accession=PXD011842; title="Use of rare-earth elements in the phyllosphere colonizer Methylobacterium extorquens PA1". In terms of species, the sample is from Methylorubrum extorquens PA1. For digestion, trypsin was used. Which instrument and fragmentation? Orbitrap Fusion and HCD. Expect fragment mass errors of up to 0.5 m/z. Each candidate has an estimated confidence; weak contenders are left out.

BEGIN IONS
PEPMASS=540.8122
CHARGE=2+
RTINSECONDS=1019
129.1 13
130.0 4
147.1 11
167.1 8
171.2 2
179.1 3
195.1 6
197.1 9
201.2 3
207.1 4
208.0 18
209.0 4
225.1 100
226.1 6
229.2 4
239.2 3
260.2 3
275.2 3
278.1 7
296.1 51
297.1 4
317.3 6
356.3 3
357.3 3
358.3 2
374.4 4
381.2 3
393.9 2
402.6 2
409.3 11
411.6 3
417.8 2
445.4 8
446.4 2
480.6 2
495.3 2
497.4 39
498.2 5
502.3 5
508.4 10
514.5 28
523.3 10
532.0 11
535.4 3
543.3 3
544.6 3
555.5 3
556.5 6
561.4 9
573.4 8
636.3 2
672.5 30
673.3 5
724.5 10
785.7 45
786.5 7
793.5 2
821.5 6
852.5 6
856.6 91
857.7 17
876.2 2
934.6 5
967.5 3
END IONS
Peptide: SHAIVQQGLK - 99%
PTMs: none
Chemical formula: C47H81N15O14
Calculated monoisotopic mass: 1079.6087 Da
Mass error: +1.0 ppm
Explained intensity: 71%
Neutral mass: 1079.610 Da
Stretches of unproven order: none
Assigned peaks: b(2) at 225.1, y(8) at 856.6, b(3) at 296.1, y(7) at 785.7, y(9)++ at 497.4, y(6) at 672.5, y(8) isotope at 857.7, y(1)-H2O at 129.1, y(1) at 147.1, prec-H2O++ at 532.0, b(4) at 409.3, b(5) at 508.4, a(2) at 197.1, y(4) at 445.4, y(5) at 573.4, y(7) isotope at 786.5, b(3)-H2O at 278.1, y(3) at 317.3, b(8) at 821.5, b(9) at 934.6, b(2)-H2O at 207.1, y(2) at 260.2, y(4) isotope at 446.4, b(6) at 636.3